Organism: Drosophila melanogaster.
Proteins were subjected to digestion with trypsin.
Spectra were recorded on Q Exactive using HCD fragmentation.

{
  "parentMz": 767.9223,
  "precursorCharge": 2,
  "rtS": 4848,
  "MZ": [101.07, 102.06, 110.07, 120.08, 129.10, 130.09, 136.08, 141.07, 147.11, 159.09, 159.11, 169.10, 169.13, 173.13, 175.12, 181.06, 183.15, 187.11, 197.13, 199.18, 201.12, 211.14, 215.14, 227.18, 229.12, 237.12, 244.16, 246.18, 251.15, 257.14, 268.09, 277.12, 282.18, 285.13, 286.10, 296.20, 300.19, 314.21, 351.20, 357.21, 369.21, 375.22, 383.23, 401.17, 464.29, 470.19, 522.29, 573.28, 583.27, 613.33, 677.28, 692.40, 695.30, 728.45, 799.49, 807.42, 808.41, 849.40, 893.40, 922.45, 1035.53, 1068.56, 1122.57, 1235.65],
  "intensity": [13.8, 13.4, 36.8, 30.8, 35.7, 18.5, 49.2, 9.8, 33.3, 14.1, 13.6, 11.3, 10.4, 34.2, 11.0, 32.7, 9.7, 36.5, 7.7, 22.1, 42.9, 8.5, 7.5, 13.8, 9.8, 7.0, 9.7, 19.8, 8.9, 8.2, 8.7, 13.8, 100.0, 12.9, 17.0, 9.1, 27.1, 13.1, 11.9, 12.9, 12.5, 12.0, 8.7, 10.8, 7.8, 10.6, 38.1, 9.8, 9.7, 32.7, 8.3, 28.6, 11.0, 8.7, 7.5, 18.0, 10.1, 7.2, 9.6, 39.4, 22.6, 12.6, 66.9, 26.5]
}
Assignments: 147.11 is y1, 246.18 is y2, 375.22 is y3, 522.29 is y4, 692.40 is y6, 807.42 is y7, 922.45 is y8, 1035.53 is y9, 1122.57 is y10, 1235.65 is y11, 187.11 is b2, 300.19 is b3, 129.10 is y1-H2O, 130.09 is y1-NH3, 357.21 is y3-H2O, 169.10 is b2-H2O, 282.18 is b3-H2O, 159.11 is a2, 173.13 is SI-CO internal, 199.18 is IL-CO internal, 201.12 is SI internal, 227.18 is IL internal, 229.12 is ID internal, 277.12 is FE internal, 296.20 is SIL-H2O internal, 314.21 is SIL internal, 401.17 is IDDG internal, 102.06 is imm. E, 120.08 is imm. F
Proposed peptide: VSILSIDDGIFEVK, probability 0.99
PTMs: none
Formula: C70H115N15O23
Intensity explained: 63%
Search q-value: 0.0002
Source protein: Heat shock 70 kDa protein cognate 4 (Hsc70-4, P11147)
Residues: 207-220
Neutral mass: 1533.830 Da
Peptide ends: one end was not made by the enzyme